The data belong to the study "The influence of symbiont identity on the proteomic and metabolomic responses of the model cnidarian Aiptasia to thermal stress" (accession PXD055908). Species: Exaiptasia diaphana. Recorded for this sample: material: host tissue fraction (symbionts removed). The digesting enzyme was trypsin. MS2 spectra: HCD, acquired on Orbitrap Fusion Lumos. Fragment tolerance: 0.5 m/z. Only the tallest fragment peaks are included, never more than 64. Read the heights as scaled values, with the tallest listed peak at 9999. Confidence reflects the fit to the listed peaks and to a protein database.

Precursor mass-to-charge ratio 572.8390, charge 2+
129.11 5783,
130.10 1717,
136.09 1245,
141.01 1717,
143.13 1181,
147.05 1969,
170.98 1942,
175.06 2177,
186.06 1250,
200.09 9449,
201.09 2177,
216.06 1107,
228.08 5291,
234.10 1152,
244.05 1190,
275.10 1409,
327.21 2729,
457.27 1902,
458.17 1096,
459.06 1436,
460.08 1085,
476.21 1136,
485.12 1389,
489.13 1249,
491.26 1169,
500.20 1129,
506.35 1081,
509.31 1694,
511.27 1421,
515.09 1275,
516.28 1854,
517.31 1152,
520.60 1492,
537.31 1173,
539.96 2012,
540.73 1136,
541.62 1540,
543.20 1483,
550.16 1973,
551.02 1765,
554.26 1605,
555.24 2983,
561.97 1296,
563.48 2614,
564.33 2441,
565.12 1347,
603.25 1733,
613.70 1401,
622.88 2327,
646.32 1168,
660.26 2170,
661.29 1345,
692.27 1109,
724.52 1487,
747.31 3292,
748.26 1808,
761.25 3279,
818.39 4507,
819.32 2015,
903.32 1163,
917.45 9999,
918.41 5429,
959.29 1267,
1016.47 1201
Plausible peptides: {"[Carbamidomethyl]-AVVASGSALGKK": 0.30}
Neutral mass: 1143.663 Da
Explained peaks: 129.11: b1 or y1-H2O | 147.05: y1 | 200.09: a2 | 228.08: b2 | 275.10: y2 | 327.21: b3 | 457.27: a5 | 485.12: b5 | 516.28: y5 | 603.25: y6 | 660.26: y7 | 747.31: y8 | 748.26: y8 M+1 | 818.39: y9 | 819.32: y9 M+1 | 917.45: y10 | 918.41: y10 M+1 | 1016.47: y11